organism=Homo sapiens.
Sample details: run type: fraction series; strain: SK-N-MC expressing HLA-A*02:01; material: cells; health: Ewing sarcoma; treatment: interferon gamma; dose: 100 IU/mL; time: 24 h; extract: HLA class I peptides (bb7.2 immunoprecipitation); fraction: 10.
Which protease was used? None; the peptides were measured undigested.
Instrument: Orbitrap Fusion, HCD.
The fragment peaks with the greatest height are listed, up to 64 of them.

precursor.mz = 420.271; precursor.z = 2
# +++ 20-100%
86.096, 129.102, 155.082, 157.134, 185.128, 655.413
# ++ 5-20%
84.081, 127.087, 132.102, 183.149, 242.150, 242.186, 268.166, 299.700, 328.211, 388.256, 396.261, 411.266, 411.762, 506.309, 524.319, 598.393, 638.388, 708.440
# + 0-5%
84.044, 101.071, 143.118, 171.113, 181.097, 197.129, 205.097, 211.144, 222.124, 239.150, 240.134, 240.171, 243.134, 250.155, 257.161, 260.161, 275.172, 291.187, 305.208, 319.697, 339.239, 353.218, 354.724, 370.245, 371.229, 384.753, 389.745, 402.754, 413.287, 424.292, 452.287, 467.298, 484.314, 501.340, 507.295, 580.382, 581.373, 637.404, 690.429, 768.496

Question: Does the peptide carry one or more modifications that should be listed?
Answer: No modification to report.

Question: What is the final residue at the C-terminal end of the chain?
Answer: That is leucine or isoleucine (L/I).

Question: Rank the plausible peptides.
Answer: ALGPLKQI (confidence 0.99)

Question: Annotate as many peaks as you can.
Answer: 84.04 [immonium Q-NH3] | 84.08 [immonium K-NH3] | 86.10 [immonium L/I] | 101.07 [immonium Q] | 127.09 [int(GP-CO)] | 132.10 [y1+] | 143.12 [int(LG-CO)] | 155.08 [int(GP)] | 157.13 [a2+] | 171.11 [int(LG)] | 183.15 [int(PL-CO)] | 185.13 [b2+] | 211.14 [int(PL)] | 242.15 [b3+] | 242.19 [int(LK)] | 243.13 [y2-NH3+] | 257.16 [int(KQ)] | 260.16 [y2+] | 268.17 [int(LGP)] | 291.19 [y5-NH3++] | 299.70 [y5++] | 319.70 [y6-NH3++] | 328.21 [y6++] | 339.24 [int(PLK)] | 354.72 [b7++] | 370.25 [y3-H2O+] | 371.23 [y3-NH3+] | 384.75 [y7++] | 388.26 [y3+] | 396.26 [int(GPLK)] | 411.27 [p-H2O++] | 411.76 [p-NH3++] | 424.29 [a5+] | 452.29 [b5+] | 467.30 [int(PLKQ)] | 484.31 [y4-NH3+] | 501.34 [y4+] | 580.38 [b6+] | 598.39 [y5+] | 638.39 [y6-NH3+] | 655.41 [y6+] | 690.43 [b7-H2O+] | 708.44 [b7+] | 768.50 [y7+]

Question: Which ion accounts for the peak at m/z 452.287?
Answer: Ion b5+ is the peak at m/z 452.287: the first 5 residues (ALGPL), charge 1+.

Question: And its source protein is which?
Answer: ER membrane protein complex subunit 4 (EMC4, Q5J8M3), residues 73 to 80.

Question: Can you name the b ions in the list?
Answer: b2, b3, b5, b6 and b7.

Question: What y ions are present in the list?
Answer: y1, y2, y3, y4, y5, y6 and y7.